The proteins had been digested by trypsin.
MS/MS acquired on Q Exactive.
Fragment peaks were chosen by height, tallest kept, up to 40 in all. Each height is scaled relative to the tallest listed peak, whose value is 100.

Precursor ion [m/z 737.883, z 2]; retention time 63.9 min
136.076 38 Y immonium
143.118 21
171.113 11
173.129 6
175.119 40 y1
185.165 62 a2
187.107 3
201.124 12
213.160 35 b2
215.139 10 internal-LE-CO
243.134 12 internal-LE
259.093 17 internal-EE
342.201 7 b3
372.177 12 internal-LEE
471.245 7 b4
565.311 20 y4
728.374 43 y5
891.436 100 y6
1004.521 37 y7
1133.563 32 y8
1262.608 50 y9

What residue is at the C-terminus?
Arginine, i.e. R.

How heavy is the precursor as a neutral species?
From (m/z − 1.00728) × 2 we get 1473.751 Da.

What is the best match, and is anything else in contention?
VLEEIYYYQVR
Probability correct: 0.99
Lower-ranked matches: none in contention

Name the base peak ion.
m/z 891.436: y6, the last 6 residues (YYYQVR), charge 1+.

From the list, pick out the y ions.
y1, y4, y5, y6, y7, y8 and y9.